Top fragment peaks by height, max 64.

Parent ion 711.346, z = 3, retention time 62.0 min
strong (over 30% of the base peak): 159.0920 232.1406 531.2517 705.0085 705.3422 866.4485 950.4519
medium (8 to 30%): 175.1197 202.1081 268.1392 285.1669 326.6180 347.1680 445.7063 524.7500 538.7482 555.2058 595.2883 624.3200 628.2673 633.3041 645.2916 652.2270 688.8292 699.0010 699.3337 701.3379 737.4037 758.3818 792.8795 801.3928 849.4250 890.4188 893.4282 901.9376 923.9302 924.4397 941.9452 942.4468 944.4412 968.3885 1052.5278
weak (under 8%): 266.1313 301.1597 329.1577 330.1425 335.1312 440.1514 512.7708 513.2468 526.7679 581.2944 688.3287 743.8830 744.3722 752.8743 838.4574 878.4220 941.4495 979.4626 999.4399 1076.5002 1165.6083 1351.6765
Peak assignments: 175.1197: y1 +R, 232.1406: y2 +G, 924.4397: y17^2, 285.1669: b2 +QR, 624.3200: b6, 737.4037: b7 +L, 890.4188: b8 +E[Cation:Al], 445.7063: b8^2, 1076.5002: b9 +W, 538.7482: b9^2, 595.2883: b10^2 +I, 688.3287: b12^2 +GE, 979.4626: b18^2, 329.1577: y3-17, 513.2468: y5-17, 268.1392: b2-17, 792.8795: b14-18^2, 941.9452: b17-18^2, 942.4468: b17-17^2, 705.3422: precursor-18^3, 159.0920: immonium W, 688.8292: b12^2 iso1
Leading candidate: QRPGQGLEWIGEINPSNGR plus an aluminium ion in place of three protons (+23.958 Da), site not determined (0.90)
Neutral mass: 2131.016 Da

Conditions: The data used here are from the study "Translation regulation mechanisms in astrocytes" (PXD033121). Organism of origin: Mus musculus. The protein sample was treated with trypsin for digestion. Recorded with HCD fragmentation (instrument: Q Exactive HF).